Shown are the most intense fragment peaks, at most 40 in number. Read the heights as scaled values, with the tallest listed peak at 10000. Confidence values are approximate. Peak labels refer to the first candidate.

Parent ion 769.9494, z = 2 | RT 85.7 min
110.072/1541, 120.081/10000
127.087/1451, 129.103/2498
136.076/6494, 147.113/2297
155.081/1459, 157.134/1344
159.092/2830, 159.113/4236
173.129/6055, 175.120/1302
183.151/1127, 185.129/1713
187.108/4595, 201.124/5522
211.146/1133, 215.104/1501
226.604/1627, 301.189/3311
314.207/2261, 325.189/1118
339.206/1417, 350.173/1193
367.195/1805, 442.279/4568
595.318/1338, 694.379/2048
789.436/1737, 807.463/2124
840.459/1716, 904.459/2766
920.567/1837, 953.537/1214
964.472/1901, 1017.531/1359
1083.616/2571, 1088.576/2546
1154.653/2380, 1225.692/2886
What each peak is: 129.103 y1-H2O, 136.076 imm(Y), 147.113 y1, 173.129 a2, 201.124 b2, 314.207 b3, 350.173 y3-NH3, 367.195 y3, 595.318 y5, 694.379 y6, 807.463 y7, 1083.616 y9, 1154.653 y10, 1225.692 y11
Putative IDs:
  SLIAAYLLVLN[Deamidated]GYK (confidence 98%)
Theoretical neutral mass: 1537.8756 Da
Share of listed intensity explained: 40%
Organism: Arabidopsis thaliana
Observed mass: 1537.884 Da
Order not shown by the fragments: S1-L2, Y6-L7, L10-N11, G12-Y13

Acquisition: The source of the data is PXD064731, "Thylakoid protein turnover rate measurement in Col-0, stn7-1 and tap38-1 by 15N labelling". This sample is of Arabidopsis thaliana origin. Sample conditions: strain: Col-0; genotype: wild type; treatment: 15N metabolic labelling. Protease: trypsin. Spectra were acquired by HCD fragmentation; the instrument was Orbitrap Exploris 240.